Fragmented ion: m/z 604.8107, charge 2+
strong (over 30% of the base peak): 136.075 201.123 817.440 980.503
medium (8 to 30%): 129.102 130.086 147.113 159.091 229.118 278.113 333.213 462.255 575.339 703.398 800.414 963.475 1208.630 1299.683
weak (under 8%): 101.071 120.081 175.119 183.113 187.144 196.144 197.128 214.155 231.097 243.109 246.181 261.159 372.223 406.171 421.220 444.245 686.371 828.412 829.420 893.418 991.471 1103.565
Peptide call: DLYNQLESVK
Reliability: confident
Close rivals: none
Calculated monoisotopic mass: 1207.6085 Da
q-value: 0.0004
From protein: Nuclear pore complex protein TPRb (NbTPRb, W6JJB4)
Observed mass: 1207.607 Da
Order not fixed by the main ion series: D1-L2
Ions assigned: a2 (201.123); immonium Y (136.075); y8 (980.503); y7 (817.440); b2 (229.118); y6 (703.398); y5 (575.339); y1 (147.113); y3 (333.213); y4 (462.255); y8-NH3 (963.475); y1-H2O (129.102); y7-NH3 (800.414); internal YN (278.113); y1-NH3 (130.086); y6-NH3 (686.371); internal YNQ (406.171); internal NQ (243.109); immonium Q (101.071); y4-H2O (444.245); y2 (246.181)

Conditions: The origin of the sample is Nicotiana benthamiana. Experimental condition: material: leaf nuclear fractions and isolated Cajal bodies; extract: fluorescence-activated sorted nuclei and particles, crosslink reversed; method: label-free, Orbitrap Exploris 480, top20 HCD; pooled peak list. The peptides result from digestion with trypsin. Note that fragments of known charge are reported as if singly charged.